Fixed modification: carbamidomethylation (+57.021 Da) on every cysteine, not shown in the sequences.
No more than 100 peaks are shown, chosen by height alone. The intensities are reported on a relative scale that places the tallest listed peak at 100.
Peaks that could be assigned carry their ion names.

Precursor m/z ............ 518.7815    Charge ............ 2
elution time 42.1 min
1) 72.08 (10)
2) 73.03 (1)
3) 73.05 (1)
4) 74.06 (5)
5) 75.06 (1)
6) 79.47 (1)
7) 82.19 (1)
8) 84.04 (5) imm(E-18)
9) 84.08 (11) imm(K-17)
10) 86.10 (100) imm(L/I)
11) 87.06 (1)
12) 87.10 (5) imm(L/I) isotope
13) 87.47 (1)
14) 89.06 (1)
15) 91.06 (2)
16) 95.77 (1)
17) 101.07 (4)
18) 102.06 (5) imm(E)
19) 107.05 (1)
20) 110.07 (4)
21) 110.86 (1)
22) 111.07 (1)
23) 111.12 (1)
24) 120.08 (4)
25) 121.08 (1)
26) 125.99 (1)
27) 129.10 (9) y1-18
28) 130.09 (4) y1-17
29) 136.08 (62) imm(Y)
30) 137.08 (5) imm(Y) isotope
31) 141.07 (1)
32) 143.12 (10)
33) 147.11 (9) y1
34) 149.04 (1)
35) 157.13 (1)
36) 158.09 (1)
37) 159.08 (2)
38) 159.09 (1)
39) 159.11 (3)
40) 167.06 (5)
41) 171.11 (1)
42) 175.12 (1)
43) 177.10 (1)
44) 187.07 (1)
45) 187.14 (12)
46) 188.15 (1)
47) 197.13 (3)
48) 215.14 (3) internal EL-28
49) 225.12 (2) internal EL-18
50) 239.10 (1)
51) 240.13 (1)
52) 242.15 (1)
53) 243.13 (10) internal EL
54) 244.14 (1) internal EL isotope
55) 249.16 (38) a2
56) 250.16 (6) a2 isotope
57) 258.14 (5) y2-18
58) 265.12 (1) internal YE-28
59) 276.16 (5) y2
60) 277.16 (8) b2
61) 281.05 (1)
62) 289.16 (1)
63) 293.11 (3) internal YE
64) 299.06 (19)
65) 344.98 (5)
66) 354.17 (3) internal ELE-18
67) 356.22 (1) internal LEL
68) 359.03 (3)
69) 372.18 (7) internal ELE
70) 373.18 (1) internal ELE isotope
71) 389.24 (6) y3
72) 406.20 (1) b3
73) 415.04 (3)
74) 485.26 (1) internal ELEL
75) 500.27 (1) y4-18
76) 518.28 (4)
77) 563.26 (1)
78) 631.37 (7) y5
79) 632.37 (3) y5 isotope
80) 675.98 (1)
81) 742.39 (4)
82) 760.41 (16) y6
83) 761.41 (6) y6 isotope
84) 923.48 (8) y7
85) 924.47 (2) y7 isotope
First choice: LYELELEK
Chance of being right: 0.99
Elemental formula: C48H77N9O16 | Monoisotopic mass: 1035.5488 Da | Precursor mass error: -0.4 ppm | Matched intensity: 74% | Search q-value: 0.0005 | Protein: Peptide chain release factor 2 (prfB, P55999) | Precursor neutral mass: 1035.548 Da | Order not shown by the fragments: L4-E5

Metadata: The sample: organism: Helicobacter pylori. Digestion protease: trypsin.